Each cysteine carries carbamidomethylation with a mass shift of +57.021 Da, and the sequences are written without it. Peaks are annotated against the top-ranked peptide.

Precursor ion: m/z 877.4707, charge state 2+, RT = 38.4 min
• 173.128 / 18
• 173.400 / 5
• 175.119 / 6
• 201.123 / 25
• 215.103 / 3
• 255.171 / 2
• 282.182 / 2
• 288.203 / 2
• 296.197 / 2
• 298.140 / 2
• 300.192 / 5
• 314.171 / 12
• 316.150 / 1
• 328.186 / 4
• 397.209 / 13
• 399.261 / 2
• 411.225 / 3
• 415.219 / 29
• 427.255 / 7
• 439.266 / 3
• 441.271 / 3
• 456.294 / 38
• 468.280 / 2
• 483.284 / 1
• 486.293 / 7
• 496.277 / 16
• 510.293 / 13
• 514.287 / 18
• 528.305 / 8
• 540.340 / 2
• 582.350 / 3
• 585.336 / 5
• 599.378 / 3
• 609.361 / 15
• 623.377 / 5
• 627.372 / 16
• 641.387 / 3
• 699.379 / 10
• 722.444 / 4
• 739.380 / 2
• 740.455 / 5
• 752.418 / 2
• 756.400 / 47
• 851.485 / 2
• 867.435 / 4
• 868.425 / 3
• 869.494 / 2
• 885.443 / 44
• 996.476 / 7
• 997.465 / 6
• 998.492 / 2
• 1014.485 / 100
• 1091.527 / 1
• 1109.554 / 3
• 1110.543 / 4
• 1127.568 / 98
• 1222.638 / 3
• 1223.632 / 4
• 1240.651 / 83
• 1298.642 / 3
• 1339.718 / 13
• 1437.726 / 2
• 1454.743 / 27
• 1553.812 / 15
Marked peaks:
y1	175.119
y2	288.203
y4	456.294
y5	585.336
y6	699.379
y7	756.400
y8	885.443
y9	1014.485
y10	1127.568
y11	1240.651
y12	1339.718
y13	1454.743
y14	1553.812
b2	201.123
b3	300.192
b4	415.219
b5	514.287
b6	627.372
b7	740.455
b8	869.494
b12	1298.642
y4-NH3	439.266
y7-NH3	739.380
y8-H2O	867.435
y9-H2O	996.476
y9-NH3	997.465
y10-H2O	1109.554
y10-NH3	1110.543
y11-H2O	1222.638
y11-NH3	1223.632
y13-NH3	1437.726
b3-H2O	282.182
b4-H2O	397.209
b5-H2O	496.277
b6-H2O	609.361
b7-H2O	722.444
b8-H2O	851.485
a2	173.128
a5	486.293
a6	599.378
int. VD	215.103
int. EPA	298.140
int. VVD	314.171
int. DVL	328.186
int. EPAL	411.225
int. VDVL	427.255
int. DVLI	441.271
Peptide matches:
1. TVVDVLIEEGNEPALR, secure, 99%
Mods: none
Formula: C76H128N20O27
Calculated mass: 1752.9258 Da
Error: +0.6 ppm
Matched intensity: 93%
Bond coverage: 13 of 15
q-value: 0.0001
Protein: Thioredoxin (trxA1, A0A0D8FWZ9)
Measured neutral mass: 1752.927 Da
Stretches of unproven order: T1-V2, P13-A14

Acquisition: The biological source of the sample is Ferrimicrobium acidiphilum DSM 19497. The sample: run type: fraction series; strain: DSM 19497; material: cells; fraction: basic reverse phase fraction 06. Proteolysis: trypsin. The instrument in this experiment was Orbitrap Fusion; ions were fragmented by HCD.